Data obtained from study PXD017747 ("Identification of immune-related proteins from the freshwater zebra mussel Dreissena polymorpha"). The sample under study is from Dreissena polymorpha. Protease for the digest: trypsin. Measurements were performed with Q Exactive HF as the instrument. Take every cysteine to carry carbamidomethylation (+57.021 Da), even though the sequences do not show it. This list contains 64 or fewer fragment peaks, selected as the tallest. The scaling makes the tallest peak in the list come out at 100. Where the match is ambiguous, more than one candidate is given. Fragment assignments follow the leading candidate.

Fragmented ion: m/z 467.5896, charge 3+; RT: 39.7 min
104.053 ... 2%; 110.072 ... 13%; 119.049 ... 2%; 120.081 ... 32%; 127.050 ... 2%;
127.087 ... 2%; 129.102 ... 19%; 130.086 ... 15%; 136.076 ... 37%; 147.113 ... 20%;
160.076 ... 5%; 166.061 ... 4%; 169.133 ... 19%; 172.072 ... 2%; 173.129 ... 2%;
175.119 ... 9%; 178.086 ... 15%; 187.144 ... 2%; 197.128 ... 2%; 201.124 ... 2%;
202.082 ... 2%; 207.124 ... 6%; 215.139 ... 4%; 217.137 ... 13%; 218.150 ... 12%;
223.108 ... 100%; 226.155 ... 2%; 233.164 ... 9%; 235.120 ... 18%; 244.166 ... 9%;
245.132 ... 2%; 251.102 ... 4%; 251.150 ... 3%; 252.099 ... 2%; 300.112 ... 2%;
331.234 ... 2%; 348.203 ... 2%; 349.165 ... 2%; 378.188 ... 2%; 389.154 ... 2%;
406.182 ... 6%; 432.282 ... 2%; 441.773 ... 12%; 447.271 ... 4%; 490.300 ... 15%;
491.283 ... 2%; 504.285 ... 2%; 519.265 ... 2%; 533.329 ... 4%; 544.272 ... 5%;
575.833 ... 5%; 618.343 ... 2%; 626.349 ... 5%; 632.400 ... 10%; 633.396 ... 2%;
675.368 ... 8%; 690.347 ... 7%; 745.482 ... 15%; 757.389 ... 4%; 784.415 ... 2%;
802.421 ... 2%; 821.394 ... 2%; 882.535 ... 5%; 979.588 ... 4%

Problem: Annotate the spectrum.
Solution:
110.072,imm H
129.102,y1-H2O
130.086,y1-NH3
136.076,imm Y
147.113,y1
172.072,internal GN
187.144,internal TL-CO
197.128,internal TL-H2O
201.124,y2-NH3
207.124,internal PH-CO
215.139,internal TL
218.150,y2
223.108,a2
235.120,internal PH
251.102,b2
251.150,internal HL
331.234,y3
348.203,internal PHL
406.182,internal GNPH
432.282,y4
441.773,y8²⁺
447.271,internal PHLV
490.300,y9²⁺
533.329,y5
575.833,y11²⁺
632.400,y6
745.482,y7
882.535,y8
979.588,y9

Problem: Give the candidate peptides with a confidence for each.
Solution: SYGNPHLVTTLAK (99%)

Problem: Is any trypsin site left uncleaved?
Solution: There are none.

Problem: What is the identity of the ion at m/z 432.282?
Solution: Peak m/z 432.282 -> y4: the last 4 residues (TLAK), charge 1+.

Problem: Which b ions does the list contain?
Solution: b2.

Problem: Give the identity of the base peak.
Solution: At m/z 223.108: a2, corresponding to the first 2 residues (SY), charge 1+, minus CO.